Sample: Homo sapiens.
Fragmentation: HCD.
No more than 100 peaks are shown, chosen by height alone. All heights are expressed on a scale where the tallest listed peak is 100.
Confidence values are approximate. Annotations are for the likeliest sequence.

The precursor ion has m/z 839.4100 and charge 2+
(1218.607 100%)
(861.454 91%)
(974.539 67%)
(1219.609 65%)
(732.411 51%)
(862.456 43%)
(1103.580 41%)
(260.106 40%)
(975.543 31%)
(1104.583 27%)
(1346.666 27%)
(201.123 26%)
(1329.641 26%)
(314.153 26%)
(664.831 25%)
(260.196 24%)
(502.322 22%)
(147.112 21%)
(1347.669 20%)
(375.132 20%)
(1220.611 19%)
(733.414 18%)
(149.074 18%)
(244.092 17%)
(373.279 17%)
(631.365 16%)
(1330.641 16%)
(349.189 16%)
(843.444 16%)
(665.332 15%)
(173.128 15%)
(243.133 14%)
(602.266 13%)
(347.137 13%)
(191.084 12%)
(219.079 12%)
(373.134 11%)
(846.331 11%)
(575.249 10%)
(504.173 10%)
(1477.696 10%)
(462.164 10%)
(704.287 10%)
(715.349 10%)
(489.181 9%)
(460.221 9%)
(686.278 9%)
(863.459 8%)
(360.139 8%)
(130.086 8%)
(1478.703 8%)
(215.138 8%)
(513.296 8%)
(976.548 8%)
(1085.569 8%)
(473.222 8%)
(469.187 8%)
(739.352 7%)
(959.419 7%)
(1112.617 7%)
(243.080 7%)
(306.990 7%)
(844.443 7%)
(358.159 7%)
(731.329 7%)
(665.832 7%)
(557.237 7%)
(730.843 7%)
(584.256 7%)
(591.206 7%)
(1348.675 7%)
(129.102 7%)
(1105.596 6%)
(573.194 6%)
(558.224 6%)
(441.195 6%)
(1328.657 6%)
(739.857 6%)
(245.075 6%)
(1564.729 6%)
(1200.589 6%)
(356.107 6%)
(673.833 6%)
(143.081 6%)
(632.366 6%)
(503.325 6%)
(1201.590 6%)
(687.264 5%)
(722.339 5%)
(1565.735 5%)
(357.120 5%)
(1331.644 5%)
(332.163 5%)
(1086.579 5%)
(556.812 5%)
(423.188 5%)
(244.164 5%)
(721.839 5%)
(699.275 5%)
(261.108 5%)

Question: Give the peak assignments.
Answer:
129.102	y1-H2O
130.086	y1-NH3
147.112	y1
173.128	a2
191.084	SM-CO internal
201.123	b2
215.138	EI-CO internal
219.079	SM internal
243.133	EI internal
244.092	QD internal
245.075	DE internal
260.106	MQ internal
260.196	y2
261.108	MQ internal isotope
314.153	b3-H2O
332.163	b3
347.137	SMQ internal
358.159	DEI internal
360.139	ETE internal
373.134	QDE internal
373.279	y3
375.132	MQD internal
460.221	b4
462.164	SMQD internal
473.222	EIET internal
489.181	ETEE internal
502.322	y4
503.325	y4 isotope
504.173	MQDE internal
557.237	b5-H2O
558.224	b5-NH3
575.249	b5
631.365	y5
632.366	y5 isotope
664.831	y11-H2O++
665.332	y11-H2O++ isotope
665.832	y11-H2O++ 2nd isotope
673.833	y11++
686.278	b6-H2O
687.264	b6-NH3
704.287	b6
730.843	y12-NH3++
732.411	y6
733.414	y6 isotope
739.352	y12++
739.857	y12++ isotope
843.444	y7-H2O
844.443	y7-H2O isotope
861.454	y7
862.456	y7 isotope
863.459	y7 2nd isotope
974.539	y8
975.543	y8 isotope
976.548	y8 2nd isotope
1085.569	y9-H2O
1086.579	y9-H2O isotope
1103.580	y9
1104.583	y9 isotope
1200.589	y10-H2O
1201.590	y10-H2O isotope
1218.607	y10
1219.609	y10 isotope
1220.611	y10 2nd isotope
1328.657	y11-H2O
1329.641	y11-NH3
1330.641	y11-NH3 isotope
1331.644	y11-NH3 2nd isotope
1346.666	y11
1347.669	y11 isotope
1348.675	y11 2nd isotope
1477.696	y12
1478.703	y12 isotope
1564.729	y13
1565.735	y13 isotope

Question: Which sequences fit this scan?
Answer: LSMQDEIETEEIIK - 99%

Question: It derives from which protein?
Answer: 5-formyltetrahydrofolate cyclo-ligase (MTHFS, P49914), residues 56 to 69.

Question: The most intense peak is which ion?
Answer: The identity of the m/z 1218.607 peak is y10: the last 10 residues (DEIETEEIIK), charge 1+.

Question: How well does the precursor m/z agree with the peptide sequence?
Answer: m/z (calc) = 839.4162; error = -7.4 ppm.

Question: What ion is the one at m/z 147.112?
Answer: m/z 147.112 represents y1, namely the last residue (K), charge 1+.